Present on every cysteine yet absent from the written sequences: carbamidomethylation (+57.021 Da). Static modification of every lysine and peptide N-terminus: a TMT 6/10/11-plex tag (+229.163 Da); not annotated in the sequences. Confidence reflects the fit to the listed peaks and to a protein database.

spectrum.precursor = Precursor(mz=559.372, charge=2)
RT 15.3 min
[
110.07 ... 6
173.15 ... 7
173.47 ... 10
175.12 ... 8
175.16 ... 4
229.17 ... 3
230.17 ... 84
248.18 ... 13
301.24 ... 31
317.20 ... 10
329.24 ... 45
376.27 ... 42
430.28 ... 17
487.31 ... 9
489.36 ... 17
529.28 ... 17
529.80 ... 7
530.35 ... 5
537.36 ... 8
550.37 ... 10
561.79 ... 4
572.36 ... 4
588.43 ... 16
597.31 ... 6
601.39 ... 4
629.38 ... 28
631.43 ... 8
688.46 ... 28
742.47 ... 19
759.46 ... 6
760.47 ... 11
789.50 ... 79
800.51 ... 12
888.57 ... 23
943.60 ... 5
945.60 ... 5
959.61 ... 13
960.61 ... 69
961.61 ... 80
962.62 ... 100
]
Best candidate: VTGAALK (likely)
Measured neutral mass: 1116.729 Da
Peak identities:
230.17 → tag ion
789.50 → y(6)
329.24 → b(1)
376.27 → y(1)
301.24 → a(1)
629.38 → b(5)
688.46 → y(5)
742.47 → b(6)
489.36 → y(2)
430.28 → b(2)
550.37 → precursor-H2O++
487.31 → b(3)
631.43 → y(4)
601.39 → a(5)

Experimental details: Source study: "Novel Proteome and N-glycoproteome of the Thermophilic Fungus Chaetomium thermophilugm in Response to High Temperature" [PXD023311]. Sample from Thermochaetoides thermophila. Experimental condition: strain: CGMCC 3.17990; material: mycelium; medium: CCM medium; time: 3 days growth; temperature: 30, 50 and 55 °C mixed in one TMT set; fraction: 2. The peptides come from proteins digested with trypsin. Spectra were acquired by HCD fragmentation; the instrument was Q Exactive Plus.